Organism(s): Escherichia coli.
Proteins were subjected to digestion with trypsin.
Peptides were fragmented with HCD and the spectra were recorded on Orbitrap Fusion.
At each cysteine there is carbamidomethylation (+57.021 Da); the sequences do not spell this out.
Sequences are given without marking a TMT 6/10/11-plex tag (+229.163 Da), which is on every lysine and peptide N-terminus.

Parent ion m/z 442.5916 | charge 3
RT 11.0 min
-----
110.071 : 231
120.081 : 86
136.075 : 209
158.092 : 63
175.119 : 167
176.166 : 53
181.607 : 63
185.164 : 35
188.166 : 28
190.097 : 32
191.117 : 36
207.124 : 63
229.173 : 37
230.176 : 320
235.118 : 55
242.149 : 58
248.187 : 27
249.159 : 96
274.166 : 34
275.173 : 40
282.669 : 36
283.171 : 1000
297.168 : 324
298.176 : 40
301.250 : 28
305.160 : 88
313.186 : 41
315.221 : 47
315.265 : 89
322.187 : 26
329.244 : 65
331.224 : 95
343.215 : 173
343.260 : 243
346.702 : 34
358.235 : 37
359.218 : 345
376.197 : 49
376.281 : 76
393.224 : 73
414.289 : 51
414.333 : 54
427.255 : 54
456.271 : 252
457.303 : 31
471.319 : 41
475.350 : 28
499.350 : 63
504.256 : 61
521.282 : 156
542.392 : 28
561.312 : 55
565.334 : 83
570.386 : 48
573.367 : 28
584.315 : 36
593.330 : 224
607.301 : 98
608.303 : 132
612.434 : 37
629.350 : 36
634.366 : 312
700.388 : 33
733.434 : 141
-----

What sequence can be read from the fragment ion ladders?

The precursor appears at m/z 442.5916 with charge 3+; its neutral mass is 1324.753 Da.

We read the y series from the C-terminus, starting from water plus a proton (19.018):
y1 175.119: +156.101 = R
y2 322.187: +147.068 = F
y3 393.224: +71.037 = A
y4 521.282: +128.058 = Q
y5 634.366: +113.084 = L/I
y6 733.434: +99.068 = V
Final y -> MH+: 592.33 = an unassigned stretch

Combined: <592.33>VLQAFR. These steps give only the mass of each gap. L is written for L/I.

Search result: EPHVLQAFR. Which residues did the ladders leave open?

The gap of 592.33 is [+229.1629]-EPH, calculated 592.317.
The peptide's calculated mass is 1324.745 Da.

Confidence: high
Peak annotations:
110.071	imm. H
120.081	imm. F
158.092	y1-NH3
175.119	y1
207.124	internal-PH-CO
235.118	internal-PH
242.149	internal-LQ
297.168	b3^2
305.160	y2-NH3
313.186	internal-LQA
322.187	y2
346.702	b4^2
376.197	y3-NH3
393.224	y3
504.256	y4-NH3
521.282	y4
565.334	a3
634.366	y5
733.434	y6